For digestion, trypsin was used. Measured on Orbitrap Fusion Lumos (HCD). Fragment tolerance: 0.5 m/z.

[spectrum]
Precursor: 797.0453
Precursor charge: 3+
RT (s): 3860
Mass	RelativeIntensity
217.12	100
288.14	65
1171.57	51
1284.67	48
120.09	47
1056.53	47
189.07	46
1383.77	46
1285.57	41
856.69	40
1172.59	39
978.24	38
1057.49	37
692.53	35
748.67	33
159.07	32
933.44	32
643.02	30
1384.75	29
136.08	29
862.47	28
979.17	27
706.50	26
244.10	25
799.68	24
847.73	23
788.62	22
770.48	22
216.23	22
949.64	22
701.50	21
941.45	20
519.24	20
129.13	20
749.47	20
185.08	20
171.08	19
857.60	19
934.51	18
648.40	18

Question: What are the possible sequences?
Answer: SEAFGWNTIVLDGHDVEALC(+57.02)R
How sure: 99%

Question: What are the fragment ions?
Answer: 120.09 = imm. F; 159.07 = imm. W; 189.07 = a2; 217.12 = b2; 288.14 = b3; 519.24 = y4; 643.02 = y11++; 648.40 = y5; 692.53 = y12++; 701.50 = y18+++; 748.67 = y13++; 799.68 = y14++; 856.69 = y15++; 862.47 = y7; 949.64 = y16++; 978.24 = y17++; 1056.53 = y9; 1057.49 = y9 M+1; 1171.57 = y10; 1172.59 = y10 M+1; 1284.67 = y11; 1285.57 = y11 M+1; 1383.77 = y12; 1384.75 = y12 M+1

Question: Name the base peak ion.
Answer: Ion: b2. m/z: 217.12. Corresponds to the first 2 residues (SE), charge 1+.

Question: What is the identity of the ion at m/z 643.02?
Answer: Ion: y11++. m/z: 643.02. Corresponds to the last 11 residues (LDGHDVEALCR), charge 2+.

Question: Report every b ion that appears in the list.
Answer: b2 and b3.

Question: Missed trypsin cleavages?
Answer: No missed sites.